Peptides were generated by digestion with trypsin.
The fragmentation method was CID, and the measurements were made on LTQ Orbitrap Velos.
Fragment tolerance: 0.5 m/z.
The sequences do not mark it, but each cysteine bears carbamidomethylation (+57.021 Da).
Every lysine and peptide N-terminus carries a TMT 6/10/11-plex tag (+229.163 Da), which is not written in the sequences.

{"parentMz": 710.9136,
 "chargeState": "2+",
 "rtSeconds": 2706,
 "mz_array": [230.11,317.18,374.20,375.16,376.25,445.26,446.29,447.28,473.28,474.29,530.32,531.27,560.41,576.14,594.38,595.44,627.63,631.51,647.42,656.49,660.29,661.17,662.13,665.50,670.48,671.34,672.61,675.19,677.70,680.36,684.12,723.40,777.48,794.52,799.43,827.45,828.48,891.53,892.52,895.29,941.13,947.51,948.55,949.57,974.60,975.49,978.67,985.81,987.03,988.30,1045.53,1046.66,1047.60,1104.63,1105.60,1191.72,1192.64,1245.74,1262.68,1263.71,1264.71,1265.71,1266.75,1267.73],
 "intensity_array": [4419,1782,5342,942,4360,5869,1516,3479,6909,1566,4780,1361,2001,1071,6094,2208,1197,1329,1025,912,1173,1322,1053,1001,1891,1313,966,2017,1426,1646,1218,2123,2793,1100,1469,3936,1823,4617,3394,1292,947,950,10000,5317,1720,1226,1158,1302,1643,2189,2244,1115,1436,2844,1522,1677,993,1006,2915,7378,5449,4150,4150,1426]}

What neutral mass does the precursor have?
1419.813 Da, calculated as (m/z − 1.00728) × 2.

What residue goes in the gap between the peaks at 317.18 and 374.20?
A residue mass of 57.02, that of glycine (G), matches the observed gap of 57.02.

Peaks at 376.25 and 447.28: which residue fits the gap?
It works out to 71.03, which fits alanine (A) (residue mass 71.04).

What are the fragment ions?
{"376.25": "y1", "447.28": "y2", "594.38": "y3", "723.40": "y4", "794.52": "y5", "891.53": "y6", "948.55": "y7", "1047.60": "y8", "1104.63": "y9", "317.18": "b1", "374.20": "b2", "473.28": "b3", "530.32": "b4", "827.45": "b7", "974.60": "b8", "1045.53": "b9", "680.36": "b6-H2O", "445.26": "a3", "799.43": "a7", "375.16": "b2 isotope", "474.29": "b3 isotope", "531.27": "b4 isotope", "595.44": "y3 isotope", "828.48": "b7 isotope", "892.52": "y6 isotope", "949.57": "y7 isotope", "975.49": "b8 isotope", "1046.66": "b9 isotope", "1105.60": "y9 isotope"}

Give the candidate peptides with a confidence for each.
SGVGPAEFAK
Estimated probability: 0.99

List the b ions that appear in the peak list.
b1, b2, b3, b4, b7, b8 and b9.

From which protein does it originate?
ADP/ATP translocase (PECAL_1P12000, A0A8J2SFH5), residues 6 to 15.